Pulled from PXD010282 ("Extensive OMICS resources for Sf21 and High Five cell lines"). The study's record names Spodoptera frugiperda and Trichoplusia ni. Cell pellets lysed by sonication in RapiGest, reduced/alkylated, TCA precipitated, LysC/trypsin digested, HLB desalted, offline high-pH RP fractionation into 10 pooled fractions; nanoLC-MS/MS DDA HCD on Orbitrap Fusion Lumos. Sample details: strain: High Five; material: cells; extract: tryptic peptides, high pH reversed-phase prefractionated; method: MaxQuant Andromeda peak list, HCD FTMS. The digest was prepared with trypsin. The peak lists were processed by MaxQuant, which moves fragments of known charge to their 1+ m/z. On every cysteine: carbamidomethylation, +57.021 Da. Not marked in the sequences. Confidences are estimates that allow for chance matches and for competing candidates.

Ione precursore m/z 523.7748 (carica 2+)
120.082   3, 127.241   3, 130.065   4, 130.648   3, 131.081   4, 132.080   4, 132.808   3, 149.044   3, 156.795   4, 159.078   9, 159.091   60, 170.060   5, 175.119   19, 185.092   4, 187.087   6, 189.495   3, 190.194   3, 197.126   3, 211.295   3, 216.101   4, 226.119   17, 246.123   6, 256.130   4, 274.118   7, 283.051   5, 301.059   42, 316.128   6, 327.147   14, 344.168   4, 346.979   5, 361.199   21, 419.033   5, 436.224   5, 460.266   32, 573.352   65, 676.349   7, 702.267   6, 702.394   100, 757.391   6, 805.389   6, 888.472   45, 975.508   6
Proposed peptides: {"ASWELVWR": "near certain, 99%"}
Modified residues: none | Molecular formula: C50H71N13O12 | Matched intensity: 70% | Bond coverage: 7 of 7 | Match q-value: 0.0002 | Measured neutral mass: 1045.535 Da
Peak labels: 702.394 [y5+], 573.352 [y4+], 159.091 [immonium W], 888.472 [y6+], 460.266 [y3+], 361.199 [y2+], 175.119 [y1+], 327.147 [b3-H2O+], 159.078 [b2+], 274.118 [int(SW)], 316.128 [int(WE)], 975.508 [y7+], 246.123 [int(SW-CO)], 436.224 [y6-NH3++], 131.081 [a2+]